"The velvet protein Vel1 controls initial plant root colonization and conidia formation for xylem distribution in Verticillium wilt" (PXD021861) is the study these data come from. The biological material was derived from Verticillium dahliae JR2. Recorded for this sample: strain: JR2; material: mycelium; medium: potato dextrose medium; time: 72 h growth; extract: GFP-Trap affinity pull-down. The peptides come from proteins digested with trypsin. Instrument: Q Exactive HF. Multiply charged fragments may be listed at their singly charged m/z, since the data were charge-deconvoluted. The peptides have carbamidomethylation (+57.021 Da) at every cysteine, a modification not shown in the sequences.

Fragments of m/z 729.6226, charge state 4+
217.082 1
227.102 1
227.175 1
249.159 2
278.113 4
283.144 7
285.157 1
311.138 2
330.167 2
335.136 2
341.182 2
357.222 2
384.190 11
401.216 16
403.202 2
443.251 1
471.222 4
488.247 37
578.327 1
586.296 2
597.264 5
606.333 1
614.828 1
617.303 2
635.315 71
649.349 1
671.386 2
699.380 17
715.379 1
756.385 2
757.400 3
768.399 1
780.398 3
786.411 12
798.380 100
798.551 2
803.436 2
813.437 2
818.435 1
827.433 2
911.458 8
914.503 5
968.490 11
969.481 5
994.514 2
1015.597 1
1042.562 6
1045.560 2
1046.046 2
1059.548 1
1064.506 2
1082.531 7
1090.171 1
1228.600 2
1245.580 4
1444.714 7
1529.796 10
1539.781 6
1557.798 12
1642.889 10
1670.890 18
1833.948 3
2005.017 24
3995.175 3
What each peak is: 401.216: y3, 488.247: y4, 635.315: y5, 798.380: y6, 911.458: y7, 968.490: y8, 1082.531: y9, 1245.580: y10, 357.222: b3, 586.296: b5, 699.380: b6, 786.411: b7, 914.503: b8, 1042.562: b9, 614.828: b10^2, 1444.714: b12, 1557.798: b13, 1670.890: b14, 1833.948: b15, 2005.017: b17, 1059.548: b18^2, 384.190: y3-17, 471.222: y4-17, 617.303: y5-18, 1064.506: y9-18, 341.182: b6-18^2, 768.399: b7-18, 649.349: b11-18^2, 1539.781: b13-18, 827.433: b14-17^2, 994.514: b17-17^2, 671.386: a6, 1642.889: a14, 217.082: SE internal, 227.102: PE internal, 227.175: LL internal, 278.113: YN internal, 283.144: YF-28 internal, 285.157: NGL internal, 311.138: YF internal, 330.167: SEL internal, 335.136: YNG internal, 443.251: SELL internal
Candidates, best first:
1) SLRDNLSKQWSELLYNGLYFSPER (99%)
Formula: C132H199N35O40
Precursor mass error: -0.0 ppm
Matched intensity: 89%
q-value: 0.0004
From protein: Argininosuccinate synthase (BJF96_g8571, A0A2J8D106)
Position in protein: 307-330